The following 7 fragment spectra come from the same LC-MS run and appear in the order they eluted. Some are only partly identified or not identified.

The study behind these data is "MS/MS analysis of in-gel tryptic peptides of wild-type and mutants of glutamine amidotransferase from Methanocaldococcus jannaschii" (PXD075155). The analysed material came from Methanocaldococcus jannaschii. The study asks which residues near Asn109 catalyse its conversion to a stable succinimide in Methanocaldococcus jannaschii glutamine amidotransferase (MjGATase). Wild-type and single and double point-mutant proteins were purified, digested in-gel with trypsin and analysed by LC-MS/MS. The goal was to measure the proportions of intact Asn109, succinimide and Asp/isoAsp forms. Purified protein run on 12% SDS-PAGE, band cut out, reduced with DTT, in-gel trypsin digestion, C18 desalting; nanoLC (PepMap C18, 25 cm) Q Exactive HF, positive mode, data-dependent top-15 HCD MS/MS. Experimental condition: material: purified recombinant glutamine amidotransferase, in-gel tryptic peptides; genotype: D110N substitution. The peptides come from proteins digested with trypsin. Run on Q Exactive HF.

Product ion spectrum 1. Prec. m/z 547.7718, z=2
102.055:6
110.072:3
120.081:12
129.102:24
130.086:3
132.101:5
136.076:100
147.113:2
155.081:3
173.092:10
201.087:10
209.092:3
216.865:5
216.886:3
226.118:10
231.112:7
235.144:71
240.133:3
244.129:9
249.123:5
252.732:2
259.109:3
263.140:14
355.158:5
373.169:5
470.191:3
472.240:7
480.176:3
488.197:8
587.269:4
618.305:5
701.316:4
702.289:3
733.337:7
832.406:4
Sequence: VYVDKENDL 75%
Peak labels:
102.055  immonium E
132.101  y1
136.076  immonium Y
235.144  a2
244.129  internal-DK
263.140  b2
373.169  internal-DKE
472.240  internal-VDKE
618.305  y5
733.337  y6
832.406  y7

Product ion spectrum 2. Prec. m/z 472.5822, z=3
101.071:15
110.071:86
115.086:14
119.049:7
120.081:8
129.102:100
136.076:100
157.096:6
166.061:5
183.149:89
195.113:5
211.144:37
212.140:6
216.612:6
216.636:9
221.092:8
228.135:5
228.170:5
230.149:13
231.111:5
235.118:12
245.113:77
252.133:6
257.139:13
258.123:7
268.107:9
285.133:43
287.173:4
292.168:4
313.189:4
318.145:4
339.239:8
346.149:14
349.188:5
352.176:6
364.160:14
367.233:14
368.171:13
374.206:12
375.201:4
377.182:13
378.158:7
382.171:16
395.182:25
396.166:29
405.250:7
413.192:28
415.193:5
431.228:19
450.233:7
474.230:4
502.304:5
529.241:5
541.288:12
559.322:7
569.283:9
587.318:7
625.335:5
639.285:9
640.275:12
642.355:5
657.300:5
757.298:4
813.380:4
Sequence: TKPIYGVQFHPE 99%
Share of listed intensity explained: 43%
Protein: GMP synthase [glutamine-hydrolyzing] subunit A (guaAA, Q58970)
Termini: one end was not made by the enzyme
Peak labels:
101.071  immonium Q
110.071  immonium H
120.081  immonium F
136.076  immonium Y
212.140  b2-H2O
230.149  b2
245.113  y2
339.239  internal-KPI
364.160  y3-H2O
374.206  internal-PIY
375.201  internal-VQF
382.171  y3
413.192  internal-QFH
431.228  internal-PIYG
502.304  internal-KPIY
529.241  y4
639.285  y5-H2O
640.275  y5-NH3
642.355  b6-H2O
657.300  y5
813.380  y7

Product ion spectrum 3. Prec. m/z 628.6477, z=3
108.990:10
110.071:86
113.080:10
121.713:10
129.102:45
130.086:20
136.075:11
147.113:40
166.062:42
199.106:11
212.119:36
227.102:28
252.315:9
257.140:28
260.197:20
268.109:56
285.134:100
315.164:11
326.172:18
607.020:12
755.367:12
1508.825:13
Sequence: FHPEVAHTEYGNEILK 60%
Peak labels:
110.071  immonium H
129.102  y1-H2O
130.086  y1-NH3
136.075  immonium Y
147.113  y1
199.106  internal-PE-CO
227.102  internal-PE
257.140  a2
260.197  y2
285.134  b2
326.172  internal-PEV

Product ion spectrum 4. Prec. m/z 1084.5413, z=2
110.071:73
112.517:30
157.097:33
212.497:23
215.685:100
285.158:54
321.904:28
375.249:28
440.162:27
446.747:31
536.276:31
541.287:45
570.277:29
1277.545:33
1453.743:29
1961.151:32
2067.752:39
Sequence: unknown

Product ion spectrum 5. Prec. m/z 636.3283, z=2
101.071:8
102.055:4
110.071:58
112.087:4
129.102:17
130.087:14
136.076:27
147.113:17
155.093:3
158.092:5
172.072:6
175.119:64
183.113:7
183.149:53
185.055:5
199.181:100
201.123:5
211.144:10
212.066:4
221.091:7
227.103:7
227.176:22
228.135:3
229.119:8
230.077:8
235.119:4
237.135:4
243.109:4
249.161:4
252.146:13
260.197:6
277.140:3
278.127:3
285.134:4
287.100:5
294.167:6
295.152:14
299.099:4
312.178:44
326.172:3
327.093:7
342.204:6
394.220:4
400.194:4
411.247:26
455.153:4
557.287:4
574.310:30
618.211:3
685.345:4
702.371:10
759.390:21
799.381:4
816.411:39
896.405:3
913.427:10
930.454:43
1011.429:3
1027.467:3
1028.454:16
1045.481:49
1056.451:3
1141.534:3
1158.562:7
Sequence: ILDNGGQYVHR 99%
Share of listed intensity explained: 75%
Protein: GMP synthase [glutamine-hydrolyzing] subunit A (guaAA, Q58970)
Termini: one end was not made by the enzyme
Peak labels:
101.071  immonium Q
110.071  immonium H
112.087  immonium R-NH3
136.076  immonium Y
158.092  y1-NH3
172.072  internal-NG
175.119  y1
199.181  a2
201.123  internal-LD-CO
227.176  b2
229.119  internal-LD
230.077  internal-DN
237.135  internal-VH
243.109  internal-GGQ
287.100  internal-DNG
294.167  y2-H2O
295.152  y2-NH3
312.178  y2
342.204  b3
394.220  y3-NH3
400.194  y7-NH3++
411.247  y3
557.287  y4-NH3
574.310  y4
685.345  y5-NH3
702.371  y5
759.390  y6
799.381  y7-NH3
816.411  y7
913.427  y8-NH3
930.454  y8
1027.467  y9-H2O
1028.454  y9-NH3
1045.481  y9
1141.534  y10-NH3
1158.562  y10

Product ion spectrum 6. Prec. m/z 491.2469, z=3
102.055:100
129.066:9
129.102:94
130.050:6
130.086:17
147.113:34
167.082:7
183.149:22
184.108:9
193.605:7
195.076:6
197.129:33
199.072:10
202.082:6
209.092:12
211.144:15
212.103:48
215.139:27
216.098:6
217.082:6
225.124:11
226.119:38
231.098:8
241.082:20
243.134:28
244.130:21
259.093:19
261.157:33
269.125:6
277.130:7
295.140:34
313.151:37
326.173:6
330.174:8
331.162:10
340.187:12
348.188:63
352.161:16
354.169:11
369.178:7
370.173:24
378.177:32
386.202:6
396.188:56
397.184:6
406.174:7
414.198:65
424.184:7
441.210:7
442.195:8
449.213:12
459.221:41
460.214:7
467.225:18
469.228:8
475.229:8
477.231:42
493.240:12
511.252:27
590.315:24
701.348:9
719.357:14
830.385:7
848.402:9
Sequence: PNTTPLEEIESNK 99%
Share of listed intensity explained: 77%
Protein: GMP synthase [glutamine-hydrolyzing] subunit A (guaAA, Q58970)
Termini: one end was not made by the enzyme
Peak labels:
102.055  immonium E
129.102  y1-H2O
130.086  y1-NH3
147.113  y1
183.149  internal-PL-CO
184.108  a2
195.076  b2-NH3
199.072  internal-ES-H2O
202.082  internal-SN
211.144  internal-PL
212.103  b2
215.139  internal-LE-CO
216.098  internal-NT
217.082  internal-ES
225.124  internal-LE-H2O
231.098  internal-EE-CO
241.082  internal-EE-H2O
243.134  internal-LE
244.130  y2-NH3
259.093  internal-EE
261.157  y2
295.140  b3-H2O
313.151  b3
330.174  y3-H2O
331.162  y3-NH3
340.187  internal-PLE
348.188  y3
386.202  a4
396.188  b4-H2O
414.198  b4
459.221  y4-H2O
469.228  internal-PLEE
477.231  y4
493.240  b5-H2O
511.252  b5
590.315  y5
701.348  y6-H2O
719.357  y6
830.385  y7-H2O
848.402  y7

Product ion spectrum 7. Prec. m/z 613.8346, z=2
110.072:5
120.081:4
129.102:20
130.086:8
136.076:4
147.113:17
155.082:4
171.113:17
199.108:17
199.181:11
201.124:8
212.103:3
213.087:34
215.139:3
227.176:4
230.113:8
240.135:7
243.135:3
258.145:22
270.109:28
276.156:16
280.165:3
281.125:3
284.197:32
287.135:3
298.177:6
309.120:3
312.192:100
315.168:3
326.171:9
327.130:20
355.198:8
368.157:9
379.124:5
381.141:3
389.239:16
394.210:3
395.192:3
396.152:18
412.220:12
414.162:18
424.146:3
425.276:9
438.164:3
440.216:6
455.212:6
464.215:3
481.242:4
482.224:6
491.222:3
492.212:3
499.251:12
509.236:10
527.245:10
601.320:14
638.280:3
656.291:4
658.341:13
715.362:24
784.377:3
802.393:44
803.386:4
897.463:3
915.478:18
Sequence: (+27.99)-GIILSGGPDIEK 85%
Share of listed intensity explained: 73%
Protein: GMP synthase [glutamine-hydrolyzing] subunit A (guaAA, Q58970)
Peak labels:
129.102  y1-H2O
130.086  y1-NH3
147.113  y1
155.082  internal-GP
171.113  a2
199.108  b2
199.181  internal-II-CO
201.124  internal-LS
212.103  internal-GGP
213.087  internal-PD
215.139  internal-IE-CO
227.176  internal-II
243.135  internal-IE
258.145  y2-H2O
270.109  internal-GPD
276.156  y2
284.197  a3
312.192  b3
315.168  internal-LSGG
326.171  internal-PDI
327.130  internal-GGPD
389.239  y3
425.276  b4
455.212  internal-PDIE
601.320  y5
658.341  y6
715.362  y7
784.377  y8-H2O
802.393  y8
897.463  y9-H2O
915.478  y9